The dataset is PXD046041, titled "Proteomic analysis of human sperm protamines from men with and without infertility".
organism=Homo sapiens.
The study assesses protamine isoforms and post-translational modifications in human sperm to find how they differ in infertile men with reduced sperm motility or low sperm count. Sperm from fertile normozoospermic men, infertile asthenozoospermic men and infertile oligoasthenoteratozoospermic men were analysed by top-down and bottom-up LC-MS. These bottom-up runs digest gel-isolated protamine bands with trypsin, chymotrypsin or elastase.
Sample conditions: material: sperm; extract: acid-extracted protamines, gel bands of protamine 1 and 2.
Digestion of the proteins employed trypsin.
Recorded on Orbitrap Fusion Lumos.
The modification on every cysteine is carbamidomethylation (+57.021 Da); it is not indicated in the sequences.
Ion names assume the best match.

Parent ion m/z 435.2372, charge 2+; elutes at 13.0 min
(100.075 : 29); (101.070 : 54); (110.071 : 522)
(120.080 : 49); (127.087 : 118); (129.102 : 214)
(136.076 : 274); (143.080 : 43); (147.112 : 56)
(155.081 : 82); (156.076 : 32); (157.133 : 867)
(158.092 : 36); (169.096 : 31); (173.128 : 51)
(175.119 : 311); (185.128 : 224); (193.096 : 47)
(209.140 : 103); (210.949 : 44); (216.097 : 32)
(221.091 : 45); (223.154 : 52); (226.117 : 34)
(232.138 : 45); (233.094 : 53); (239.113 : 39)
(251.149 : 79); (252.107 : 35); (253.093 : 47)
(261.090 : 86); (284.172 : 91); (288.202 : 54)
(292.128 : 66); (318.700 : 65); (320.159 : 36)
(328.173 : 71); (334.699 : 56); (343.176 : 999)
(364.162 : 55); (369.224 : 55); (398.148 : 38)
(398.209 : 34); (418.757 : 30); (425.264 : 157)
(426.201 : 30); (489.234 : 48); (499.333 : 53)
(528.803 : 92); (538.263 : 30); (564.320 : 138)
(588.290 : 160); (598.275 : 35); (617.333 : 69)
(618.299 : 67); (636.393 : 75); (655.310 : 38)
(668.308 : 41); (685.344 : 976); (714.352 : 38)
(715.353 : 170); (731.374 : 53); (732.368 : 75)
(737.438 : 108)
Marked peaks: 175.119 y1 +R, 288.202 y2 +I, 425.264 y3 +H, 588.290 y4 +M(diox), 685.344 y5 +P, 343.176 y5²⁺, 185.128 b2 +AL, 158.092 y1-NH3, 157.133 a2, 223.154 internal-HI-CO, 233.094 internal-PM(diox)-CO, 251.149 internal-HI, 261.090 internal-PM(diox), 398.148 internal-PM(diox)H, 110.071 immonium H
Suggested sequence: ALPM(diox)HIR (prob. 90%)
Modifications: dioxidation on M4
Elemental formula: C37H64N12O10S
Calculated mass: 868.4589 Da
Error: +1.1 ppm
Bonds covered: 5 of 6
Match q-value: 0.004
Source protein: Beta-lactoglobulin (LGB, P02754)
Position in protein: 158-164
Organism: Bos taurus
Order not shown by the fragments: A1-L2